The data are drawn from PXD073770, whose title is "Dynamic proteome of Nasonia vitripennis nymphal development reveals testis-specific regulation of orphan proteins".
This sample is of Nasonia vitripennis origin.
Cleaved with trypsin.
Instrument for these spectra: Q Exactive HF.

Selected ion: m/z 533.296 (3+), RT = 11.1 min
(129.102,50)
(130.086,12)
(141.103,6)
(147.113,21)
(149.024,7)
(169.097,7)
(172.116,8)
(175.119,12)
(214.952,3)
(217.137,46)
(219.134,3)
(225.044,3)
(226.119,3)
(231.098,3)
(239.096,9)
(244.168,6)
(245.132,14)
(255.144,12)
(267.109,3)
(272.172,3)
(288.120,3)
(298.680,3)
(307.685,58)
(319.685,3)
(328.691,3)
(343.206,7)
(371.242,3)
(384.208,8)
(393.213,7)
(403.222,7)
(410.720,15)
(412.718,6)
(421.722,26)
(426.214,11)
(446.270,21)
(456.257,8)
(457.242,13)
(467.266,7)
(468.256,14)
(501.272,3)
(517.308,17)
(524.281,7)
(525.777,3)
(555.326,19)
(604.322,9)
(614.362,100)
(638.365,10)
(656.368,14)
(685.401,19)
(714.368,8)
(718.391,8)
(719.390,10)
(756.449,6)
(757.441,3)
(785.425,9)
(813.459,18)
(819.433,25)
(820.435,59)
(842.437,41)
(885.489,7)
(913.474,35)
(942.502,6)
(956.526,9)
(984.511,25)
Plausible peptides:
#1 RPTTVTEGAAPAGGGKK [99%]
Chemical formula: C67H116N22O23 | Explained intensity: 65% | Cleavages seen: 10 of 16 | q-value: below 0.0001 | Species: Nasonia vitripennis | Residues the ladder does not order: R1-T4, G13-K16
Ion assignments: 147.11 -> y1 | 446.27 -> y5 | 517.31 -> y6 | 614.36 -> y7 | 307.69 -> y7^2+ | 685.40 -> y8 | 343.21 -> y8^2+ | 813.46 -> y10 | 942.50 -> y11 | 456.26 -> b4 | 555.33 -> b5 | 656.37 -> b6 | 328.69 -> b6^2+ | 785.43 -> b7 | 393.21 -> b7^2+ | 842.44 -> b8 | 421.72 -> b8^2+ | 913.47 -> b9 | 457.24 -> b9^2+ | 984.51 -> b10 | 129.10 -> y1-H2O | 130.09 -> y1-NH3 | 371.24 -> y4-H2O | 638.37 -> b6-H2O | 319.69 -> b6-H2O^2+ | 384.21 -> b7-H2O^2+ | 412.72 -> b8-H2O^2+ | 141.10 -> internal-AP-CO | 169.10 -> internal-AP | 226.12 -> internal-PAG | 231.10 -> internal-TE | 288.12 -> internal-TEG | 403.22 -> internal-TTVT | 468.26 -> internal-PAGGGK